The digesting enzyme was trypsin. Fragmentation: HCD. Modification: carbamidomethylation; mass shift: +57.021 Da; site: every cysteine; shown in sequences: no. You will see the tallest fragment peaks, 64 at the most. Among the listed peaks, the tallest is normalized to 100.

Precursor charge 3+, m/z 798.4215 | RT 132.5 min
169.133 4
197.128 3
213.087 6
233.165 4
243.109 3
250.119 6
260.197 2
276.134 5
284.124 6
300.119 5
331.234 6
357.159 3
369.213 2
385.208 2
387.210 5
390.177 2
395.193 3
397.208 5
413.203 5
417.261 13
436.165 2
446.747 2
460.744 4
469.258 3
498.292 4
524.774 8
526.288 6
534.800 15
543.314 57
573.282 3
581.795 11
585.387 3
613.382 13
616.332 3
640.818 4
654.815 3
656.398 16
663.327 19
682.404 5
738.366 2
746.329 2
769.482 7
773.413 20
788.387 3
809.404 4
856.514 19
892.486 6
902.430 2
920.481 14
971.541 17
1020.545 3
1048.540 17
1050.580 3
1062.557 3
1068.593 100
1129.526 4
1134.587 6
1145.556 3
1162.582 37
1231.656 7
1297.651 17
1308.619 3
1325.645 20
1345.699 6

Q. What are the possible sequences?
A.
* FLRPVCFQNYPDSLLPDALK (strong)

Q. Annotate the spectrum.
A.
260.197 → y2 +LK
331.234 → y3 +A
543.314 → y5 +PD
656.398 → y6 +L
769.482 → y7 +L
856.514 → y8 +S
971.541 → y9 +D
1068.593 → y10 +P
534.800 → y10²⁺
1231.656 → y11 +Y
616.332 → y11²⁺
1345.699 → y12 +N
417.261 → b3 +FLR
613.382 → b5 +PV
773.413 → b6 +C
387.210 → b6²⁺
920.481 → b7 +F
460.744 → b7²⁺
1048.540 → b8 +Q
524.774 → b8²⁺
1162.582 → b9 +N
581.795 → b9²⁺
1325.645 → b10 +Y
663.327 → b10²⁺
526.288 → y5-NH3
1050.580 → y10-H2O
1145.556 → b9-NH3
573.282 → b9-NH3²⁺
1308.619 → b10-NH3
654.815 → b10-NH3²⁺
233.165 → a2
585.387 → a5
892.486 → a7
1020.545 → a8
1134.587 → a9
1297.651 → a10
169.133 → int. PV-CO
197.128 → int. PV
213.087 → int. PD
243.109 → int. QN
276.134 → int. FQ
284.124 → int. PDA
300.119 → int. PDS
357.159 → int. PVC
390.177 → int. FQN
397.208 → int. LPDA
413.203 → int. PDSL
436.165 → int. CFQ
746.329 → int. PVCFQN

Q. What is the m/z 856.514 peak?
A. m/z 856.514 is labelled y8, which refers to the last 8 residues (SLLPDALK), charge 1+.

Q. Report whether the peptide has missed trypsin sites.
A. Missed cleavages: none.